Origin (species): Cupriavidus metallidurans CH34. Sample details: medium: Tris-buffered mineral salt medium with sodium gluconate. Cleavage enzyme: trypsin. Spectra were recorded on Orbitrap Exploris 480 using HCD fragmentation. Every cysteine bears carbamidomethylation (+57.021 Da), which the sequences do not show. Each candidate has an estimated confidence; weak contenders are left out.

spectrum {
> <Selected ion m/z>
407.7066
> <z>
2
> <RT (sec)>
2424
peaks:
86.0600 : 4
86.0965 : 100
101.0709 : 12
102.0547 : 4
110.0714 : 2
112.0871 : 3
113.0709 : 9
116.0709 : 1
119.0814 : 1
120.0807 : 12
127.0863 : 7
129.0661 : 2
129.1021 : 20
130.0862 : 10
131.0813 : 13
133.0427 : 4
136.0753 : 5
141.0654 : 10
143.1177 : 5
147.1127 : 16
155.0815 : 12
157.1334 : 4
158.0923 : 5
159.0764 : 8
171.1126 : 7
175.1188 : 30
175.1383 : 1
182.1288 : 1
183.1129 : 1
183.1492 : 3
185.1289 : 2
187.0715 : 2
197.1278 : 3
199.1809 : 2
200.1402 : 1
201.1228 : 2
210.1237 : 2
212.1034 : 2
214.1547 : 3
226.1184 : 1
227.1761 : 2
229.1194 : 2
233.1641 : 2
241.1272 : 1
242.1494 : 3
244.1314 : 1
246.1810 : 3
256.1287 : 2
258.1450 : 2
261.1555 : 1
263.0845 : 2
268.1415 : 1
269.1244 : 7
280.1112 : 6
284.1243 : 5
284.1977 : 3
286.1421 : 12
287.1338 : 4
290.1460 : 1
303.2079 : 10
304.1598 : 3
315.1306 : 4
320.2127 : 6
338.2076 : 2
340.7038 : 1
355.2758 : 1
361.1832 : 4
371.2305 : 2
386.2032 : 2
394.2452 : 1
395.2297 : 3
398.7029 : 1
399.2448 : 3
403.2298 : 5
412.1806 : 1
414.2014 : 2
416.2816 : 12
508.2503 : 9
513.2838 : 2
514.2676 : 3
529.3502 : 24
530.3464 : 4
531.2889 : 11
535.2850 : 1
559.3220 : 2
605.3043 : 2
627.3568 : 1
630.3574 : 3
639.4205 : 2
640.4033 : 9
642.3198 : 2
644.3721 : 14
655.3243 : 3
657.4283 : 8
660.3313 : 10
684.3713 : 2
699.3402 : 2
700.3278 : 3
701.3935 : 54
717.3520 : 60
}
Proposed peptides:
- PGEQVER [99%]
Modified residues: none; Chemical formula: C33H55N11O13; Calculated mass: 813.3981 Da; From protein: DNA-directed RNA polymerase subunit beta' (rpoC, Q1LI21); Residues: 1282-1288; Precursor neutral mass: 813.399 Da; Residues whose order the peaks leave open: none
Interpreted peaks:
101.0709	imm. Q
102.0547	imm. E
112.0871	imm. R-NH3
127.0863	a2
155.0815	b2
158.0923	y1-NH3
175.1188	y1
256.1287	a3
284.1243	b3
287.1338	y2-NH3
304.1598	y2
315.1306	GEQ internal
386.2032	y3-NH3
398.7029	p-H2O^2
403.2298	y3
412.1806	b4
414.2014	GEQV internal
531.2889	y4
642.3198	y5-H2O
660.3313	y5
699.3402	y6-H2O
700.3278	y6-NH3
717.3520	y6